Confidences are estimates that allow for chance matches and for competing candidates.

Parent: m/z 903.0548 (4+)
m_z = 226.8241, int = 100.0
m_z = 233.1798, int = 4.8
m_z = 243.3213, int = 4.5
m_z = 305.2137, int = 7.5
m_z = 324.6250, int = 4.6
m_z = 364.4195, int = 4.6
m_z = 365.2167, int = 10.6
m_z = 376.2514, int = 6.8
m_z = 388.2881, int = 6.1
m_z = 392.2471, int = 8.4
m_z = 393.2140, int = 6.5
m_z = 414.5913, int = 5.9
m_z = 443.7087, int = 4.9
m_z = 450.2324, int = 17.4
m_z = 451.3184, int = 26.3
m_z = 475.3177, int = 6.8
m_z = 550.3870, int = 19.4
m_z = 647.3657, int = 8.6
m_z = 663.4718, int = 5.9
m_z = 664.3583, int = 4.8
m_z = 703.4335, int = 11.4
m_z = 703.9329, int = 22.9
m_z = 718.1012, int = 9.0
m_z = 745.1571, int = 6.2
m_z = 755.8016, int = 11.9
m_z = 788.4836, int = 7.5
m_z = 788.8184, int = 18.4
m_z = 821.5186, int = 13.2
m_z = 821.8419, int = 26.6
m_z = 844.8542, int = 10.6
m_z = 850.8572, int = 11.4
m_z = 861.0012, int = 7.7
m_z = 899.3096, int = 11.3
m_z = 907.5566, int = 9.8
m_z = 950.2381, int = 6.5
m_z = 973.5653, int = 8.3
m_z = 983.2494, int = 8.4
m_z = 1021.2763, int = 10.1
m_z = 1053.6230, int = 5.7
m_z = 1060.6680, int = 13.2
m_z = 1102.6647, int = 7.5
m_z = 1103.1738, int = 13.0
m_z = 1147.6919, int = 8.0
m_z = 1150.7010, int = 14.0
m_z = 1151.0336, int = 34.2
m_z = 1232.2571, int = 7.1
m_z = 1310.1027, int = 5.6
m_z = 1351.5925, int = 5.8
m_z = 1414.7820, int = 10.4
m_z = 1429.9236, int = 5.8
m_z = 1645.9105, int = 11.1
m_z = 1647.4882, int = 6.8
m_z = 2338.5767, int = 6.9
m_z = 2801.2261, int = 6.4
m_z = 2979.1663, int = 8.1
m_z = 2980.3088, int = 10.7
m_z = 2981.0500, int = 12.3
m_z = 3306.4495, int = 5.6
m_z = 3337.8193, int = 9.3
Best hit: (tmtpro)-AVGDGVAVK(tmtpro)PTDK(tmtpro)IVVSPAAGTIVK(tmtpro) (confidence 90%)
Calculated monoisotopic mass: 3608.2023 Da | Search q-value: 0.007 | Observed mass: 3608.190 Da
Peak assignments: {"305.2137": "whole tag", "376.2514": "b1+", "451.3184": "y1+", "475.3177": "b2+", "550.3870": "y2+", "647.3657": "b4+", "663.4718": "y3+", "703.4335": "b9++", "788.4836": "b15+++", "788.8184": "b15+++ isotope", "821.5186": "b16+++", "973.5653": "b8+", "1053.6230": "b24+++", "1060.6680": "y8+", "1102.6647": "y16++", "1103.1738": "y16++ isotope", "1147.6919": "y9+"}

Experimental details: The peptides result from digestion with trypsin. Mass spectrometer: Orbitrap Fusion Lumos.